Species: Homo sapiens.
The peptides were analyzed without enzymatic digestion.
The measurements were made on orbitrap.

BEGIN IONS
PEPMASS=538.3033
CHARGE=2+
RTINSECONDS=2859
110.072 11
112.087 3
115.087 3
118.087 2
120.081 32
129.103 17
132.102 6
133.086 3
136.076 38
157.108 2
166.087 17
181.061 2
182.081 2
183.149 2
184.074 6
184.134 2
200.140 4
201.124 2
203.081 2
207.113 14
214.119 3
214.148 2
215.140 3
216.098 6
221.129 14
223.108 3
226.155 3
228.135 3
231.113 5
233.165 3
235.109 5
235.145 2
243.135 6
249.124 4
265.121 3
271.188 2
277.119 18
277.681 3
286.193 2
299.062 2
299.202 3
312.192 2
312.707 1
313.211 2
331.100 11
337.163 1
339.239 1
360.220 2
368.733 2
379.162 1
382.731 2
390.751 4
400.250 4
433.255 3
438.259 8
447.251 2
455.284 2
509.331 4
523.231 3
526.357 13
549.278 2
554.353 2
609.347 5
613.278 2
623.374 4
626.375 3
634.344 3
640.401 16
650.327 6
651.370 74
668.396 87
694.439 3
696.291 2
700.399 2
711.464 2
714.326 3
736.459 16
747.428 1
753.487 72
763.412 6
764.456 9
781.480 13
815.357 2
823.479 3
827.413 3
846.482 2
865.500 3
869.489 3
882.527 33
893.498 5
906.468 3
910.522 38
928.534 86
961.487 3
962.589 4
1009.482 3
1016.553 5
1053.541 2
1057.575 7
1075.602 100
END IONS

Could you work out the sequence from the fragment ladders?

Neutral precursor mass: 1074.592 Da, from m/z 538.3033 at charge 2+.

Reading the b ions from the N-terminus, with a proton (1.007) as the start:
b2 313.211: +312.204 = possibly R + R
b4 455.284: +142.073 = possibly A + A
b5 554.353: +99.069 = V
b6 668.396: +114.043 = N
b7 781.480: +113.084 = L/I
b8 910.522: +129.042 = E
Last b -> MH+ - H2O (whole peptide): 147.07 = F

What the steps support is <gap 312.204><gap 142.073>VNLEF; they leave the rest open. Any L could be I.

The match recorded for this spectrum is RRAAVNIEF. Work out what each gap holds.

The gap of 312.204 is RR, calculated 312.202.
The gap of 142.073 is AA, calculated 142.074.
Calculated mass 1074.593 Da; observed 1074.592 Da.

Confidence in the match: 99%
Peak annotations:
112.087	imm. R-NH3
120.081	imm. F
166.087	y1
277.119	y2-H2O
277.681	b5²⁺
313.211	b2
382.731	b7-NH3²⁺
438.259	b4-NH3
447.251	b8-NH3²⁺
455.284	b4
526.357	a5
554.353	b5
640.401	a6
651.370	b6-NH3
668.396	b6
753.487	a7
764.456	b7-NH3
781.480	b7
882.527	a8
893.498	b8-NH3
910.522	b8
1075.602	precursor